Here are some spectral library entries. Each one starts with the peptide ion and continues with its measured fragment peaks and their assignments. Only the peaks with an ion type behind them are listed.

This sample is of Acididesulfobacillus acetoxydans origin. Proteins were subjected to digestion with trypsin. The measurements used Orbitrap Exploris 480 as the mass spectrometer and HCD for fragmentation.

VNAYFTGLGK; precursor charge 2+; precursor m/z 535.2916
120.081 72 immonium F
129.103 55 y1-H2O
130.087 13 y1-NH3
136.076 33 immonium Y
147.114 16 y1
186.125 21 a2
197.093 19 b2-NH3
204.136 27 y2
214.120 64 b2
317.220 11 y3
374.242 28 y4
475.290 39 y5
604.344 13 y6-H2O
622.359 100 y6
785.425 56 y7
856.460 71 y8
953.484 9 y9-NH3
970.513 38 y9
ID confidence: 0.99

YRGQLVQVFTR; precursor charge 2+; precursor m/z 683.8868
101.071 15 immonium Q
112.087 15 immonium R-NH3
120.082 18 immonium F
136.077 55 immonium Y
175.120 98 y1
259.139 13 y2-NH3
303.148 39 b2-NH3
320.172 27 b2
406.211 20 y3-NH3
488.234 15 b4-NH3
593.841 16 y10-NH3 2+
650.367 22 y5
674.865 39 precursor-H2O 2+
675.379 59 precursor-NH3 2+
717.399 20 b6
749.438 32 y6
845.471 26 b7
862.531 15 y7
944.546 22 b8
1047.592 100 y9
1091.603 17 b9
1164.659 14 a10
1192.648 24 b10
ID confidence: 0.99